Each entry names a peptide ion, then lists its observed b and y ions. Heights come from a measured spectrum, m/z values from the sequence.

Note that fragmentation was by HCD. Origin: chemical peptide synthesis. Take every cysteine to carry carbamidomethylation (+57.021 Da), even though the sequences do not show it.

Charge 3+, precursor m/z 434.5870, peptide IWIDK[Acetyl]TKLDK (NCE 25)
147.113[5.0] (y1);
262.140[3.0] (y2);
300.171[17.0] (b2);
375.224[3.0] (y3);
387.740[6.0] (y6 2+);
445.253[15.0] (y7 2+);
501.795[100.0] (y8 2+);
503.319[2.0] (y4);
594.835[70.0] (y9 2+);
604.366[4.0] (y5);
774.472[5.0] (y6);
889.499[18.0] (y7);
1002.583[3.0] (y8)

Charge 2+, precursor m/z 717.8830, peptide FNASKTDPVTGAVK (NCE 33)
147.113[56.0] (y1);
246.181[25.0] (y2);
262.119[82.0] (b2);
333.156[34.0] (b3);
374.240[21.0] (y4);
420.188[11.0] (b4);
475.287[30.0] (y5);
508.293[9.0] (y10 2+);
531.267[6.0] (b10 2+);
551.809[13.0] (y11 2+);
559.777[9.0] (b11 2+);
587.327[21.0] (y12 2+);
644.349[22.0] (y13 2+);
649.330[10.0] (b6);
671.409[100.0] (y7);
764.357[26.0] (b7);
786.436[29.0] (y8);
887.483[76.0] (y9);
960.479[11.0] (b9);
1015.578[29.0] (y10);
1102.610[38.0] (y11);
1173.647[17.0] (y12);
1189.585[13.0] (b12);
1288.653[8.0] (b13)

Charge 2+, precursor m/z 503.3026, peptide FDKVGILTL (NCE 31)
132.102[48.0] (y1);
233.150[100.0] (y2);
263.103[12.0] (b2);
391.198[8.0] (b3);
437.755[10.0] (b8 2+);
490.266[16.0] (b4);
547.287[8.0] (b5);
660.372[55.0] (b6);
743.503[10.0] (y7);
773.456[46.0] (b7);
858.529[14.0] (y8);
874.503[13.0] (b8)

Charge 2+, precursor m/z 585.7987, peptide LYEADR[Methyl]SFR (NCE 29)
175.119[29.0] (y1);
277.155[22.0] (b2);
290.172[100.0] (y4 2+);
322.187[2.0] (y2);
383.204[37.0] (y6 2+);
406.197[6.0] (b3);
409.219[10.0] (y3);
447.725[8.0] (y7 2+);
477.234[1.0] (b4);
529.257[10.0] (y8 2+);
579.336[10.0] (y4);
592.261[5.0] (b5);
762.378[3.0] (b6);
849.410[3.0] (b7);
894.443[2.0] (y7);
996.479[20.0] (b8)

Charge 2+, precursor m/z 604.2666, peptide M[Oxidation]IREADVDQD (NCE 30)
134.045[6.0] (y1);
261.127[2.0] (b2);
262.103[21.0] (y2);
366.671[22.0] (b6 2+);
377.130[9.0] (y3);
416.205[7.0] (b7 2+);
417.228[4.0] (b3);
473.719[35.0] (b8 2+);
537.748[2.0] (b9 2+);
546.270[4.0] (b4);
617.308[12.0] (b5);
732.334[100.0] (b6);
831.403[71.0] (b7);
946.430[60.0] (b8);
1074.488[2.0] (b9)

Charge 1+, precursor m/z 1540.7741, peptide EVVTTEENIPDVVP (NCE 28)
526.287[14.0] (y5);
639.371[6.0] (y6);
659.325[12.0] (b6);
788.367[15.0] (b7);
902.410[42.0] (b8);
1015.494[100.0] (b9);
1326.642[6.0] (b12);
1425.711[6.0] (b13)

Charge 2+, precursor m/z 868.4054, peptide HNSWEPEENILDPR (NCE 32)
175.119[5.0] (y1);
252.109[16.0] (b2);
272.172[100.0] (y2);
339.141[4.0] (b3);
525.220[3.0] (b4);
654.263[10.0] (b5);
727.410[1.0] (y6);
1009.401[1.0] (b8);
1082.548[13.0] (y9);
1123.444[1.0] (b9);
1211.590[3.0] (y10);
1397.670[2.0] (y11);
1464.639[11.0] (b12);
1484.702[4.0] (y12);
1598.745[2.0] (y13)

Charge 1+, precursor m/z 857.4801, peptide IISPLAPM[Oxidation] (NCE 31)
166.053[5.0] (y1);
227.175[2.0] (b2);
263.106[100.0] (y2);
314.207[4.0] (b3);
334.143[18.0] (y3);
411.260[4.0] (b4);
524.344[4.0] (b5);
544.280[16.0] (y5);
595.381[10.0] (b6);
631.312[3.0] (y6)

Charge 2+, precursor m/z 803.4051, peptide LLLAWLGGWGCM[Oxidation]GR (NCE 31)
175.119[4.0] (y1);
227.175[49.0] (b2);
232.140[3.0] (y2);
340.259[28.0] (b3);
411.297[20.0] (b4);
505.221[1.0] (y9 2+);
539.206[1.0] (y4);
596.228[21.0] (y5);
597.376[21.0] (b5);
598.260[2.0] (y10 2+);
710.460[7.0] (b6);
782.307[8.0] (y6);
824.503[1.0] (b8);
839.329[20.0] (y7);
896.350[100.0] (y8);
1009.434[52.0] (y9);
1195.514[31.0] (y10);
1266.551[15.0] (y11);
1379.635[8.0] (y12)

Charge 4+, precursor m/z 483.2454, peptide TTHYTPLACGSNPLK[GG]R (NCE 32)
175.119[22.0] (y1);
302.640[4.0] (b5 2+);
314.200[24.0] (y4 2+);
340.162[14.0] (b3);
351.166[35.0] (b6 2+);
371.222[3.0] (y5 2+);
407.708[6.0] (b7 2+);
414.738[2.0] (y6 2+);
417.257[44.0] (y2);
443.227[6.0] (b8 2+);
503.225[18.0] (b4);
523.264[16.0] (y8 2+);
530.341[17.0] (y3);
558.783[9.0] (y9 2+);
604.273[51.0] (b5);
615.325[2.0] (y10 2+);
627.394[100.0] (y4);
663.851[4.0] (y11 2+);
701.325[11.0] (b6);
741.437[21.0] (y5);
814.409[15.0] (b7);
828.469[15.0] (y6);
885.490[42.0] (y7);
1045.521[4.0] (y8);
1116.558[2.0] (y9)